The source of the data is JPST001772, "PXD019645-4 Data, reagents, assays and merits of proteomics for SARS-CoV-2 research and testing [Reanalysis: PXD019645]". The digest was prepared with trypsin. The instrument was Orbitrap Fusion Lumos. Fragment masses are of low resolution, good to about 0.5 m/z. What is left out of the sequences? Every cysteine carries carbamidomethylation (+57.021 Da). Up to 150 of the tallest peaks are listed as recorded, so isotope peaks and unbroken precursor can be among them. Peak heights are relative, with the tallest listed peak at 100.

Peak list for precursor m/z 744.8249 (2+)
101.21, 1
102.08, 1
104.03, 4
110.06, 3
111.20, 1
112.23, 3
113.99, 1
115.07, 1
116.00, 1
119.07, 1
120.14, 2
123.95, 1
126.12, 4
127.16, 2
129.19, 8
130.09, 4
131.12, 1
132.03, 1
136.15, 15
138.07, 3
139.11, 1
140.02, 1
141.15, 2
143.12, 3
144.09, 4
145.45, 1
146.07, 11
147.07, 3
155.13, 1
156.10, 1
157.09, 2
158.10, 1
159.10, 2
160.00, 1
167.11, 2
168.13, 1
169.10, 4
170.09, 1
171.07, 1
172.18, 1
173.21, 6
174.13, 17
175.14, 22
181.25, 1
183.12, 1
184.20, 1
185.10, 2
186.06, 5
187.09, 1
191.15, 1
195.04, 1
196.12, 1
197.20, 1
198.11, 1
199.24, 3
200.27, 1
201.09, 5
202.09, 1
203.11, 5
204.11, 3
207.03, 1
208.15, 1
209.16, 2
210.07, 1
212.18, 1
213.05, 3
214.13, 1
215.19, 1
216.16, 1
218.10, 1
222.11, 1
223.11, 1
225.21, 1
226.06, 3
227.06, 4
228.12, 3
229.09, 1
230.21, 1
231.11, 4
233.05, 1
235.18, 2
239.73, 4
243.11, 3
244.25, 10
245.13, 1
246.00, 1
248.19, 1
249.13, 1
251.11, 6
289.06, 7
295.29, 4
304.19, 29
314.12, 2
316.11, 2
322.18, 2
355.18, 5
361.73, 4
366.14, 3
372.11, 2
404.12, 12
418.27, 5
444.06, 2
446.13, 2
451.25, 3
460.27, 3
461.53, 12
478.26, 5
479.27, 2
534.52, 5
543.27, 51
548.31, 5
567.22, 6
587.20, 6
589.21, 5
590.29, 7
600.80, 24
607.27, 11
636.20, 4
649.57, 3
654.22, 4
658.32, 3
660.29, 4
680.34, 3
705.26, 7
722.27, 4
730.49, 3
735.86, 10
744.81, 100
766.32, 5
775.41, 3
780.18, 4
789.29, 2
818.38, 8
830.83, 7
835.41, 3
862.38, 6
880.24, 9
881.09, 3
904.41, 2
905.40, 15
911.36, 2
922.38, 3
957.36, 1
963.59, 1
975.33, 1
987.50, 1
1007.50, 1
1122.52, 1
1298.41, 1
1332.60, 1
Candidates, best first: {"(ac)-MDDYSLDEFRR": 0.99}
Molecular formula: C63H93N17O23S; Mass error: +0.1 ppm; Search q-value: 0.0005; Observed mass: 1487.635 Da; Order taken from the database: F9-R10
Annotated peaks: 104.03 = imm(M) | 120.14 = imm(F) | 136.15 = imm(Y) | 146.07 = a1 | 157.09 = y1-H2O | 174.13 = b1 | 175.14 = y1 | 289.06 = b2 | 314.12 = y2-NH3 | 361.73 = y5++ | 404.12 = b3 | 418.27 = y6++ | 460.27 = y3-H2O | 478.26 = y3 | 479.27 = y3 iso1 | 534.52 = y8-H2O++ | 543.27 = y8++ | 567.22 = b4 | 590.29 = y4-NH3 | 600.80 = y9++ | 607.27 = y4 | 636.20 = b5-H2O | 654.22 = b5 | 705.26 = y5-NH3 | 722.27 = y5 | 735.86 = prec-H2O++ | 818.38 = y6-NH3 | 835.41 = y6 | 904.41 = y7-H2O | 905.40 = y7-NH3